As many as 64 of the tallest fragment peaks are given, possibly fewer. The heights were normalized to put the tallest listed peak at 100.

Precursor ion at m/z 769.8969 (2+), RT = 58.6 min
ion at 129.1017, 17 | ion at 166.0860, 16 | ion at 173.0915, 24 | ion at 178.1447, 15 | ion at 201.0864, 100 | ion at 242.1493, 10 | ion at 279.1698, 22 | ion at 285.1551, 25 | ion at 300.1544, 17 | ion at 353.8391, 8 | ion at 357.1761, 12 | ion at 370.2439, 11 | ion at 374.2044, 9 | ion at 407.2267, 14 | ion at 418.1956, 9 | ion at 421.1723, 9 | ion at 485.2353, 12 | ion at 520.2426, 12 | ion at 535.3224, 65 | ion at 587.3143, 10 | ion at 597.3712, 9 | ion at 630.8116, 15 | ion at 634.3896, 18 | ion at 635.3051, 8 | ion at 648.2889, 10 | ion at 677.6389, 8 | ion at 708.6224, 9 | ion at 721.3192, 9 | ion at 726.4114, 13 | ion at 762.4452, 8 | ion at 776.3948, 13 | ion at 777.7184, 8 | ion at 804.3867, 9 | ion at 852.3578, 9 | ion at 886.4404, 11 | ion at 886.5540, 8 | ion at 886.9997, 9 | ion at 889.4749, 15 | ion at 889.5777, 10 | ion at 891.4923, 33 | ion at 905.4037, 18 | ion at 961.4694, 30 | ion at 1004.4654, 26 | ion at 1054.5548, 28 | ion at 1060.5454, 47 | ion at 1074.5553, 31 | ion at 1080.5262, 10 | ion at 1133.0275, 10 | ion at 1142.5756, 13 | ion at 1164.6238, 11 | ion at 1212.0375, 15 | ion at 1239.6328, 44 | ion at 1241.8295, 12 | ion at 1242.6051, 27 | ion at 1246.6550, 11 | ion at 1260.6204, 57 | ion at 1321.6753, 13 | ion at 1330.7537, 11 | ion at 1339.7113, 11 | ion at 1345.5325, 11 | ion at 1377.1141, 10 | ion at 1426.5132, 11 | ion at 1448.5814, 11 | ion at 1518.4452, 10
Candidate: AEVGQYEQVKQLF (confidence 0.99)
Explained intensity: 56%
Source protein: CCR4-NOT transcription complex subunit 1 (CNOT1, A5YKK6)
Species: Homo sapiens
Neutral mass: 1537.779 Da
Peak labels: 166.09 [y1] | 173.09 [a2] | 201.09 [b2] | 242.15 [internal QL] | 279.17 [y2] | 285.16 [internal VGQ] | 300.15 [b3] | 357.18 [b4] | 370.24 [internal KQL] | 407.23 [y3] | 421.17 [internal QYE] | 485.24 [b5] | 520.24 [internal YEQV] | 535.32 [y4] | 630.81 [b11²⁺] | 634.39 [y5] | 762.45 [y6] | 891.49 [y7] | 905.40 [b8] | 1004.47 [b9] | 1054.55 [y8] | 1239.63 [y10] | 1242.61 [b11-H2O] | 1260.62 [b11] | 1321.68 [y11-NH3]

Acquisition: The sample was obtained from Homo sapiens. Conditions of this sample: strain: C8166; material: T cell line cells; treatment: HIV-1 IIIB infection; extract: HLA class I-bound peptides (W6/32 immunoprecipitation). Undigested sample; no protease applied. The data come from Orbitrap Fusion Lumos.